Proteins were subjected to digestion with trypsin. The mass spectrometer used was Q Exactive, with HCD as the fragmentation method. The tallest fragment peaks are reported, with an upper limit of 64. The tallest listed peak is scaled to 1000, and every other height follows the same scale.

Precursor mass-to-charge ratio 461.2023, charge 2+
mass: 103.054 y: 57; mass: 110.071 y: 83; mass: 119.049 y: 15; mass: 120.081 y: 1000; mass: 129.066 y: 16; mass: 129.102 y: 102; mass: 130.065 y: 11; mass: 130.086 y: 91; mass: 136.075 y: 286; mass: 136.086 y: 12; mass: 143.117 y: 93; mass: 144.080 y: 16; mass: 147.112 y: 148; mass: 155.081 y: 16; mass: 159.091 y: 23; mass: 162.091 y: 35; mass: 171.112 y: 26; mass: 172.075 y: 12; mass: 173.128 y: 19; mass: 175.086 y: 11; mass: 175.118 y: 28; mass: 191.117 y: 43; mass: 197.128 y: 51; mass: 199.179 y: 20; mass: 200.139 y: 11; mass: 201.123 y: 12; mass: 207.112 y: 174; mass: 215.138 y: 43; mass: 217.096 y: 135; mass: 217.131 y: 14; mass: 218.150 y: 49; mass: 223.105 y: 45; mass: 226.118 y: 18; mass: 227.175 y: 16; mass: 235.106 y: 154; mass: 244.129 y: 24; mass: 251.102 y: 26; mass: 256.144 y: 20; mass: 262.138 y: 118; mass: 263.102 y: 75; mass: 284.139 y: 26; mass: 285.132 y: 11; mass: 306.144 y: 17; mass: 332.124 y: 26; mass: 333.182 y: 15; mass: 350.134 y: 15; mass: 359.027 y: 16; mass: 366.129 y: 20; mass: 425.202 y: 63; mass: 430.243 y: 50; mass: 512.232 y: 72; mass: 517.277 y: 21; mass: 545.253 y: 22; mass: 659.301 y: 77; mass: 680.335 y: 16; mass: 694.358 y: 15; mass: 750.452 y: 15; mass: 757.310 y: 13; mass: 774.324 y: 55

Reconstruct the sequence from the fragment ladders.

For precursor m/z 461.2023 and charge 2+: neutral mass 920.390 Da.

y fragments, read from the C-terminus, starting with one water and one proton (19.018):
y1 147.112: +128.094 = K
y2 262.138: +115.026 = D
y3 425.202: +163.064 = Y
y4 512.232: +87.030 = S
y5 659.301: +147.069 = F
y6 774.324: +115.023 = D
From: last y ion; to: whole peptide (MH+); difference: 147.07 = F

The peptide in the match is FDFSYDK, at 920.392 Da by calculation.

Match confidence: 99%
Peak labels: immonium F 120.081, y1-H2O 129.102, y1-NH3 130.086, immonium Y 136.075, y1 147.112, internal SY-CO 223.105, a2 235.106, y2-H2O 244.129, internal SY 251.102, y2 262.138, b2 263.102, internal DFS-H2O 332.124, internal DFS 350.134, internal SYD 366.129, y3 425.202, y4 512.232, y5 659.301, y6 774.324